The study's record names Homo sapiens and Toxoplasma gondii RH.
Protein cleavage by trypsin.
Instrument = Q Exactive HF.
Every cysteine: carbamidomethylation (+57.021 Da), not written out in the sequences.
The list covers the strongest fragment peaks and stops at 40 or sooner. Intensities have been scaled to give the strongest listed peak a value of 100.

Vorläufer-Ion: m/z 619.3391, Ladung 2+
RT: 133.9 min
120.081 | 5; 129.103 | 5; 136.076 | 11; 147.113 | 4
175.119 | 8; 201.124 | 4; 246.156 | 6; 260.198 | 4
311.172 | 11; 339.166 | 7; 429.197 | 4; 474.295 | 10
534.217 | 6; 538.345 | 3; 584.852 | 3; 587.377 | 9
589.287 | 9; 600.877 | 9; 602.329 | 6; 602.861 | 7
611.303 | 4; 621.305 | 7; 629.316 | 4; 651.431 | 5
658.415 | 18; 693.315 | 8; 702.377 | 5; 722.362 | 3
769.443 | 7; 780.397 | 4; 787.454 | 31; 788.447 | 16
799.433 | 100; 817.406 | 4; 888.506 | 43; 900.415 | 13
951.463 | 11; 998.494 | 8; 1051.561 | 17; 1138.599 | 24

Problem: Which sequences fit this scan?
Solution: VSYTEAIDVLK [99%]

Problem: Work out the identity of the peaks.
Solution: 129.103 y1-H2O, 136.076 imm. Y, 147.113 y1, 260.198 y2, 429.197 EAID internal, 474.295 y4, 587.377 y5, 658.415 y6, 769.443 y7-H2O, 787.454 y7, 888.506 y8, 1051.561 y9, 1138.599 y10

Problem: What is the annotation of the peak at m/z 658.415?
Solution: m/z 658.415: y6, the last 6 residues (AIDVLK), charge 1+.

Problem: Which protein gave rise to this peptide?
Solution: asparagine--tRNA ligase (TGRH88_080960, A0A7J6K728, Toxoplasma gondii), residues 519 to 529.